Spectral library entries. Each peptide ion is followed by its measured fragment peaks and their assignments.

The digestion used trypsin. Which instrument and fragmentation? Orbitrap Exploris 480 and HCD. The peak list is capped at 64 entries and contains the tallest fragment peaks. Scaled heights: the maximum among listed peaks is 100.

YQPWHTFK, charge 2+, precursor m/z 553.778
101.072	3.45 (imm. Q)
104.053	3.61
110.072	8.88 (imm. H)
120.082	7.66 (imm. F)
129.103	25.17 (y1-18)
130.087	3.66 (y1-17)
136.077	95.21 (imm. Y)
141.067	3.34
147.045	2.67
147.114	8.75 (y1)
159.078	3.89
175.120	3.27
177.104	3.26
181.063	4.96
181.098	59.72
187.074	3.03
205.100	2.63
226.121	4.92 (internal-QP)
239.116	3.35 (internal-HT)
244.132	4.69
246.184	2.88
258.078	4.82
264.135	2.78 (a2)
275.103	15.48 (b2-17)
284.141	2.85 (internal-PW)
292.131	30.30 (b2)
294.183	3.81 (y2)
297.195	6.62
395.231	5.12 (y3)
396.260	4.20
408.216	16.65 (y6^2+)
421.203	10.07 (internal-PWH)
453.192	5.68
463.240	5.65 (y7-18^2+)
463.734	11.29 (y7-17^2+)
514.280	7.32 (y4-18)
519.296	2.45
522.251	7.20 (internal-PWHT)
531.291	4.58
532.293	18.29 (y4)
536.258	5.75
547.290	4.71
561.344	11.83
571.339	3.27
586.783	3.69
602.351	2.36
608.819	2.93
651.308	6.44
669.321	8.75 (internal-PWHTF)
699.425	3.24
701.347	4.77 (y5-17)
717.437	3.02
718.373	7.28 (y5)
736.364	3.87
736.867	5.20
745.412	5.62
793.870	2.67
794.391	2.46
797.415	13.43 (y6-18)
815.425	100.00 (y6)
846.458	5.50
864.503	3.83
926.462	3.09 (y7-17)
1083.060	2.35
Conf.: 0.99

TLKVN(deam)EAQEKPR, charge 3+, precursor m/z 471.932
101.072	11.38 (imm. Q)
101.108	3.57 (imm. K)
102.056	6.29 (imm. E)
129.103	99.85
143.119	18.96
171.113	10.24
175.120	10.93 (y1)
183.151	4.23
187.145	100.00 (a2)
187.167	3.65
215.104	4.44 (internal-VN(deam))
215.139	13.48 (b2)
228.173	3.71 (internal-KV)
242.152	14.51
242.188	6.92 (internal-LK)
245.078	5.24 (internal-N(deam)E)
272.173	23.67 (y2)
295.156	3.47
320.185	7.68 (y5-18^2+)
320.678	8.49 (y5-17^2+)
343.201	5.95 (internal-KVN(deam))
343.693	3.26 (b6^2+)
344.148	4.35 (internal-VN(deam)E)
351.701	4.30
364.709	16.55 (y6^2+)
387.218	15.10
394.879	17.22
400.267	18.77 (y3)
400.554	31.42 (y10^3+)
416.212	3.67
420.229	6.72 (y7-18^2+)
429.229	13.98 (y7^2+)
438.247	8.36 (y11^3+)
442.306	5.23 (b4)
444.244	3.21
457.259	6.55
461.213	17.47
465.925	6.23 (prec-18^3+)
466.261	10.45 (prec-17^3+)
478.235	7.00 (y8-17^2+)
486.743	44.31 (y8^2+)
486.825	3.29
527.275	5.23 (y9-18^2+)
527.767	4.24 (y9-17^2+)
529.313	30.05 (y4)
536.278	54.83 (y9^2+)
543.273	4.08
589.306	20.78
591.816	11.69 (y10-17^2+)
600.325	92.68 (y10^2+)
640.353	6.62 (y5-17)
656.875	4.45 (y11^2+)
657.370	25.63 (y5)
686.373	10.60 (b6)
700.382	7.09
702.394	12.28
728.407	14.45 (y6)
731.447	4.19
757.418	5.72 (b7)
773.427	11.83
839.452	3.82 (y7-18)
857.453	10.73 (y7)
972.478	26.10 (y8)
1071.555	10.06 (y9)
Conf.: 0.99

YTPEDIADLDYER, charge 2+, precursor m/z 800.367
120.081	2.93
129.103	2.85
136.076	9.81 (imm. Y)
175.119	4.30 (y1)
192.102	10.21
199.108	13.64 (internal-TP)
201.123	2.17
203.104	3.61
227.103	16.74 (internal-PE)
237.124	19.36 (a2)
247.110	1.77 (b2-18)
256.145	2.86
260.198	2.72
265.118	9.28 (b2)
284.139	9.88
300.155	7.09 (internal-DIA)
317.219	6.77
330.204	3.30
341.161	5.62
342.130	28.66 (internal-PED)
354.129	1.93
356.147	1.77
356.194	1.96
358.161	2.31 (internal-EDI)
419.231	2.17
427.219	10.94
439.176	1.67
447.223	3.45
455.213	10.14 (internal-PEDI)
467.228	9.30 (y3)
468.163	2.24
469.162	3.96
469.255	26.59
471.243	3.63
498.256	2.50
503.298	2.23
526.255	4.08 (internal-PEDIA)
540.228	3.70
541.283	2.77
556.263	5.19
567.234	1.87
568.229	5.14
582.243	7.64
582.345	2.69
600.351	100.00
641.278	5.18 (internal-PEDIAD)
659.305	6.96 (y11-18^2+)
668.199	1.84
668.307	91.11 (y11^2+)
669.362	5.49
695.336	17.14 (y5)
718.833	4.77 (y12^2+)
772.359	2.14 (b7-18)
782.479	4.06
783.342	1.69
791.356	2.94 (prec-18^2+)
794.449	2.00
810.364	22.19 (y6)
869.394	2.03
881.401	51.07 (y7)
994.484	17.02 (y8)
1109.510	39.14 (y9)
1238.556	17.83 (y10)
1335.607	38.31 (y11)
Conf.: 0.99

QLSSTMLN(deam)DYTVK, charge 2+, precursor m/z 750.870
101.072	20.63 (a1)
104.054	5.68 (imm. M)
110.072	8.31
120.082	8.94
129.067	14.70
129.103	37.50 (y1-18)
130.087	12.11 (y1-17)
136.077	20.98 (imm. Y)
141.067	6.60
143.119	7.26
147.114	29.52 (y1)
153.067	5.75
169.135	7.33
171.078	13.96
175.120	7.19
187.147	7.24
196.145	26.07
197.129	51.95
201.125	6.51 (internal-LS)
214.156	100.00 (a2)
224.140	26.61 (b2-18)
225.125	14.81 (b2-17)
242.151	43.60 (b2)
246.184	14.90 (y2)
311.173	10.64 (b3-18)
312.154	26.39 (b3-17)
329.185	14.44 (b3)
347.229	19.35 (y3)
353.183	7.20
363.170	6.66
380.195	5.65
381.181	12.41
398.208	6.48 (b4-18)
464.214	19.65
482.227	24.51
500.235	6.93 (b5-17)
510.296	28.15 (y4)
576.234	9.47
613.271	9.81
625.320	23.24 (y5)
724.358	10.64
732.865	8.92
733.367	12.43
740.347	48.39 (y6)
741.863	54.25 (prec-18^2+)
742.366	92.97 (prec-17^2+)
853.436	67.29 (y7)
858.413	6.60 (b8-18)
973.439	12.37 (b9-18)
984.472	52.29 (y8)
1067.500	5.95 (y9-18)
1085.519	30.64 (y9)
1137.520	6.71
1172.558	24.91 (y10)
1220.526	5.68
1237.553	6.44 (b11-18)
1238.559	7.39 (b11-18 iso1)
1239.543	6.35
1241.578	6.17 (y11-18)
1242.577	7.15 (y11-17)
1259.589	76.46 (y11)
1260.591	94.63 (y11 iso1)
1372.688	5.90 (y12)
1373.677	9.39
Conf.: 0.99

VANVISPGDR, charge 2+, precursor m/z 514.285
110.071	2.26
129.102	7.77
143.118	10.37 (a2)
147.113	2.49
169.098	2.47
171.113	13.99 (b2)
171.150	4.18
175.119	15.65 (y1)
185.165	3.22
186.088	4.72 (internal-AN)
186.124	17.93 (internal-NV-28)
187.108	17.06
199.145	2.76
201.124	3.05 (internal-IS)
213.088	3.94
214.119	9.66 (internal-NV)
240.134	2.52
251.114	3.99
255.145	15.88
257.161	3.06 (a3)
263.140	4.67
264.142	4.68
269.125	4.27
272.173	3.75
285.156	41.02 (b3)
286.155	4.03
302.135	15.26
327.204	2.59 (internal-NVI)
328.187	2.82
339.206	3.29
351.179	3.38
353.220	3.04
356.228	13.34 (a4)
384.226	12.57 (b4)
385.221	2.28
398.242	2.87 (internal-ANVI)
415.207	3.12
427.195	3.71 (y4-17)
430.278	10.41
444.220	17.51 (y4)
449.269	5.48
452.288	5.35
486.281	4.02
496.248	2.61
504.785	5.98
505.283	7.39
531.253	58.49 (y5)
558.288	3.32
597.302	8.77
604.300	2.32
642.352	6.11
644.337	100.00 (y6)
727.383	4.08
741.427	4.02
743.406	21.33 (y7)
771.461	2.31
781.419	3.15
828.427	2.86
840.425	2.21 (y8-17)
852.460	2.82
857.448	27.58 (y8)
911.455	2.96 (y9-17)
928.482	10.38 (y9)
939.456	4.08
Conf.: 0.90

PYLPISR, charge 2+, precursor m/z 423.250
136.076	6.81 (imm. Y)
158.094	1.06 (y1-17)
175.120	7.11 (y1)
183.150	1.84 (internal-LP-28)
211.144	3.05 (internal-LP)
233.130	64.16 (a2)
236.649	3.33 (y4^2+)
245.125	2.90 (y2-17)
249.162	1.21
261.125	61.33 (b2)
262.125	5.43
293.191	1.58 (y5^2+)
347.207	1.63
374.211	6.95 (b3)
375.232	2.43
412.255	1.24
454.281	2.53 (y4-18)
455.264	8.49 (y4-17)
460.290	2.65
472.290	100.00 (y4)
567.365	2.22 (y5-18)
568.350	2.83 (y5-17)
573.375	1.50
585.375	62.06 (y5)
593.413	1.17
676.454	1.18
694.464	1.13
748.440	45.68 (y6)
Conf.: 0.99